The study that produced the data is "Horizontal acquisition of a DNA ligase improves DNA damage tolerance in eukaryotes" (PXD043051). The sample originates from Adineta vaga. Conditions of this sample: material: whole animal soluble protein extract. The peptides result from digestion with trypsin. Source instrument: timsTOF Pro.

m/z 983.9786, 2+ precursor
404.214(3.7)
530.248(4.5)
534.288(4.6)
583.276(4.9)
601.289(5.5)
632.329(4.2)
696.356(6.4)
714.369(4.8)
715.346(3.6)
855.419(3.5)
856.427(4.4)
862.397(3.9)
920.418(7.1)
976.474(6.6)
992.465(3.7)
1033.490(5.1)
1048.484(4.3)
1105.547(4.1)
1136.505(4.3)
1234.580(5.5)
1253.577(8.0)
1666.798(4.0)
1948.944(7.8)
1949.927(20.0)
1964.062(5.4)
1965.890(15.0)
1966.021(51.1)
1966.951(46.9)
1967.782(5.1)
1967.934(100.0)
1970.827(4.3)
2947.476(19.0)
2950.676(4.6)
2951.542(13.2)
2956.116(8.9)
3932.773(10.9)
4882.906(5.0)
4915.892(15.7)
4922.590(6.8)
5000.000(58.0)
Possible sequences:
1. EASLEALGYIC[+57.0215]QDIEQK [very likely, 90%]
PTMs: carbamidomethylation on C11
Calculated monoisotopic mass: 1965.9354 Da
Mass error: +3.7 ppm
Matched intensity: 20%
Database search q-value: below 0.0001
Identified fragments:
y3: 404.214
y5: 632.329
y7: 920.418
y8: 1033.490
y10: 1253.577
b5: 530.248
b6: 601.289
b7: 714.369
b6-H2O: 583.276
b7-H2O: 696.356
p: 1966.951